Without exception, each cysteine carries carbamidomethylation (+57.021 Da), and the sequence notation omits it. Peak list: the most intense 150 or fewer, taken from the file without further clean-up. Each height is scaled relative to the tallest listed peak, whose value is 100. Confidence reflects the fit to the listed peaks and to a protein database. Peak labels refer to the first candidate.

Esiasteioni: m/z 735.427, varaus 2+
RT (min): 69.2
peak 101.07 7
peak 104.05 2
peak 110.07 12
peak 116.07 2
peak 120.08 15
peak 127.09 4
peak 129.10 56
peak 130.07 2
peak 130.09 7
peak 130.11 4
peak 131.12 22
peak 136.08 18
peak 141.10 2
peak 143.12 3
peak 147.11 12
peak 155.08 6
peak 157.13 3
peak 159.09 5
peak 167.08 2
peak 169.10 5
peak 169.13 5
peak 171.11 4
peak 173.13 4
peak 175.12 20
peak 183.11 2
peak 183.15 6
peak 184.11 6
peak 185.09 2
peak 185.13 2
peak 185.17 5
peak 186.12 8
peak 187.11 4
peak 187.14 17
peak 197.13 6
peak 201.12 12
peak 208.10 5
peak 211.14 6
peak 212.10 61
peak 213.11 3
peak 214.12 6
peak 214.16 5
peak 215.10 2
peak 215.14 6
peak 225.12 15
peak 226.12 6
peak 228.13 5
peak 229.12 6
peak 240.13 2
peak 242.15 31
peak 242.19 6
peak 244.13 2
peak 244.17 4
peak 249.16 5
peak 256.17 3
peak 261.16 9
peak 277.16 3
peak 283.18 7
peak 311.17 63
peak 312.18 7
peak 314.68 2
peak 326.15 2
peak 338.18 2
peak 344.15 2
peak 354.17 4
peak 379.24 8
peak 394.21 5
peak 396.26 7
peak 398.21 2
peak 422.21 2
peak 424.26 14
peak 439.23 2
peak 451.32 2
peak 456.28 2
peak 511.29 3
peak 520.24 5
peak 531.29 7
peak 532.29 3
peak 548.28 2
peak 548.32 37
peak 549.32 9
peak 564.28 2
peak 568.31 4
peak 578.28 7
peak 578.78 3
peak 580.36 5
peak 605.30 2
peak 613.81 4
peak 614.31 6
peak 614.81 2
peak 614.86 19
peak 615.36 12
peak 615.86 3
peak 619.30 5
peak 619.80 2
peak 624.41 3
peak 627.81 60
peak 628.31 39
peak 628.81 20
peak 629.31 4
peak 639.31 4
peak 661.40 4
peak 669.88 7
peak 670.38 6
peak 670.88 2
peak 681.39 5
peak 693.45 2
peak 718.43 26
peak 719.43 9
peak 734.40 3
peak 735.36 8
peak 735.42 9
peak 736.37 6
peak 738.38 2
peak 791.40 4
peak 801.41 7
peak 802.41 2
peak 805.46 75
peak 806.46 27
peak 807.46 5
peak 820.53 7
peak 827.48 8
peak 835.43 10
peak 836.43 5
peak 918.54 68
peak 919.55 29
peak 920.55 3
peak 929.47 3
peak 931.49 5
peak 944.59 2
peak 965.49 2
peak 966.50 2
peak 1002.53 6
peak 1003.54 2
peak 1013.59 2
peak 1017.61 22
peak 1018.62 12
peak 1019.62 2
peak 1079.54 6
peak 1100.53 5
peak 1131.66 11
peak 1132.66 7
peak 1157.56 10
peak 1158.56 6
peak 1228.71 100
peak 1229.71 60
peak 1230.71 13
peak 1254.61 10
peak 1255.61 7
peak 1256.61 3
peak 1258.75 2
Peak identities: 175.12 (y1 +R), 338.18 (y2 +Y), 548.32 (y4 +PI), 661.40 (y5 +I), 718.43 (y6 +G), 805.46 (y7 +S), 918.54 (y8 +I), 1017.61 (y9 +V), 1131.66 (y10 +N), 1228.71 (y11 +P), 614.86 (y11^2+), 242.15 (b2 +IQ), 531.29 (y4-17), 669.88 (y12-18^2+), 225.12 (b2-17), 214.16 (a2), 143.12 (internal GI-28), 171.11 (internal GI), 173.13 (internal IS-28), 183.11 (internal IS-18), 183.15 (internal IP-28), 184.11 (internal PN-28), 186.12 (internal NV-28), 201.12 (internal IS), 211.14 (internal IP), 212.10 (internal PN), 214.12 (internal NV), 226.12 (internal QP), 249.16 (internal IY-28), 277.16 (internal IY), 311.17 (internal PNV), 424.26 (internal PNVI), 439.23 (internal QPNV), 511.29 (internal PNVIS), 568.31 (internal PNVISG), 101.07 (imm(Q)), 136.08 (imm(Y)), 213.11 (internal PN 13C), 312.18 (internal PNV 13C), 532.29 (y4-17 13C), 549.32 (y4 13C), 615.36 (y11^2+ 13C), 615.86 (y11^2+ 13C2), 670.38 (y12-18^2+ 13C), 670.88 (y12-18^2+ 13C2), 719.43 (y6 13C), 806.46 (y7 13C), 807.46 (y7 13C2), 919.55 (y8 13C), 920.55 (y8 13C2), 1018.62 (y9 13C), 1019.62 (y9 13C2), 1132.66 (y10 13C), 1229.71 (y11 13C), 1230.71 (y11 13C2)
Peptide candidates:
1) IQPNVISGIPIYR (firm, 99%)
Modified residues: none; Formula: C68H112N18O18; Monoisotopic mass: 1468.8402 Da; Explained intensity: 60%; From protein: 2-oxoisovalerate dehydrogenase subunit alpha, mitochondrial (BCKDHA, P12694); Neutral mass: 1468.839 Da

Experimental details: Sample source (organism): Homo sapiens. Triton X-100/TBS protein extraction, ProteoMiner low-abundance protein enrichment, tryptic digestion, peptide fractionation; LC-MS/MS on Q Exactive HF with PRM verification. Sample details: material: kidney tissue; method: LC-MS/MS, Q Exactive HF. Tandem mass spectra were obtained by HCD.